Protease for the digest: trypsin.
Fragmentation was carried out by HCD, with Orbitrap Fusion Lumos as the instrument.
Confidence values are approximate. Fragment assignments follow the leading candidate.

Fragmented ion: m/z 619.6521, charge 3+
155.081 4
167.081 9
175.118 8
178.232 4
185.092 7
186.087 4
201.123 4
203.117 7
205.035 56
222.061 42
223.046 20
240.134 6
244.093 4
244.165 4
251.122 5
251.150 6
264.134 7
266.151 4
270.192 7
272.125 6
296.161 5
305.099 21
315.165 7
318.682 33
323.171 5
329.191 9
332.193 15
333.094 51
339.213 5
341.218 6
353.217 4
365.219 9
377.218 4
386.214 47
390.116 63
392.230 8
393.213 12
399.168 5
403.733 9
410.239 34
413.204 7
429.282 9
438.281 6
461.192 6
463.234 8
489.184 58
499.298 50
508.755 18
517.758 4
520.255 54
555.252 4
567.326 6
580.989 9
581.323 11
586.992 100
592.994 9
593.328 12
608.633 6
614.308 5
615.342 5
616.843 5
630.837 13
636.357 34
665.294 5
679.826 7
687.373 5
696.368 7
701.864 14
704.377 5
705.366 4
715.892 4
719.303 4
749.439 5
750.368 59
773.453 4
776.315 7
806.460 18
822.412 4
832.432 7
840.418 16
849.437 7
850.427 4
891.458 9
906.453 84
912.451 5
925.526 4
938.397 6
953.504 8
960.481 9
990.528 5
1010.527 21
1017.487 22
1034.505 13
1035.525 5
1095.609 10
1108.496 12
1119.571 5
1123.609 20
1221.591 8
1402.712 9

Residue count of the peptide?
The peptide is 17 residues long.

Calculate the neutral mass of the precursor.
Taking the proton mass 1.00728 off the m/z and then multiplying by 3 gives 1855.934 Da.

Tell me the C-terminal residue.
Arginine (R)

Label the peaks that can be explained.
175.118 (y1); 329.191 (y3); 386.214 (y4); 499.298 (y5); 636.357 (y6); 318.682 (y6^2); 749.439 (y7); 806.460 (y8); 403.733 (y8^2); 270.192 (b2); 665.294 (b5); 938.397 (b8); 1108.496 (b10); 1221.591 (b11); 679.826 (b12^2); 339.213 (b3-H3PO4); 438.281 (b4-H3PO4); 567.326 (b5-H3PO4); 696.368 (b6-H3PO4); 840.418 (b8-H3PO4); 461.192 (b8-NH3^2); 953.504 (b9-H3PO4); 1010.527 (b10-H3PO4); 1123.609 (b11-H3PO4); 630.837 (b12-H3PO4^2); 687.373 (b13-H3PO4^2); 715.892 (b14-H3PO4^2); 586.992 (precursor-H3PO4^3); 315.165 (int. SGLG); 341.218 (int. GLGL)

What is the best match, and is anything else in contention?
RLS[Phospho]VEESGLGLHLGPGR
Confidence: high
Likely also present: VGDAIPSVEVFEGEPGKK/3 at m/z 619.99, with 272.125 (b3); 429.282 (y4); 615.342 (y6); 891.458 (y8); 990.528 (y9); 1119.571 (y10); 1402.712 (y13)